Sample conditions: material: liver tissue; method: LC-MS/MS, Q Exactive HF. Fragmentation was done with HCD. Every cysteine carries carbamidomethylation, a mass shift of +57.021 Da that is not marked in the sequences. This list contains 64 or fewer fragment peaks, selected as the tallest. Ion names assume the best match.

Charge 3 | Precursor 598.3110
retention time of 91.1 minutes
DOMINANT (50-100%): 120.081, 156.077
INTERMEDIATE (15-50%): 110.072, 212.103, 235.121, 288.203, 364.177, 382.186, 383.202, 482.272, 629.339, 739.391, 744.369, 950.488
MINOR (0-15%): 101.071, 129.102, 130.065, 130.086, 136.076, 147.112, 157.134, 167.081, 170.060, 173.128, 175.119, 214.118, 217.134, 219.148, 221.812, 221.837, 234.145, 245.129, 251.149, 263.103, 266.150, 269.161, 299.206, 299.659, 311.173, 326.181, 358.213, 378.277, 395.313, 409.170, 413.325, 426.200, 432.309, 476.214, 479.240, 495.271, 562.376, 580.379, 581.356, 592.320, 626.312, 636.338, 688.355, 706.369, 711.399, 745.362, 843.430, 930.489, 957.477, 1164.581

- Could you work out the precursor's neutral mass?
  (m/z − 1.00728) × 3 = 1791.911 Da.

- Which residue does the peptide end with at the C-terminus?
  Histidine, symbol H.

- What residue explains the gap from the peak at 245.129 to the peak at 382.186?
  The gap is 137.057, which matches histidine (H), residue mass 137.059.

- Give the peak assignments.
  156.077 y1, 269.161 y2, 326.181 y3, 383.202 y4, 482.272 y5, 629.339 y6, 744.369 y7, 843.430 y8, 957.477 y9, 706.369 y13(2+), 245.129 b2, 382.186 b3, 479.240 b4, 626.312 b5, 739.391 b6, 950.488 b8, 1164.581 b10, 251.149 y2-H2O, 364.177 b3-H2O, 217.134 a2, 711.399 a6, 212.103 internal PN, 214.118 internal NV, 263.103 internal DF, 311.173 internal PNV, 358.213 internal PFL, 426.200 internal PNVD, 476.214 internal NVDF, 495.271 internal HPFL, 592.320 internal PHPFL, 110.072 imm. H, 120.081 imm. F

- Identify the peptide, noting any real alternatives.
  - FPHPFLPNVDFVGGLH (99%)

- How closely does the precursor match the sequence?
  The mass error is +0.8 ppm, as the calculated m/z is 598.3105.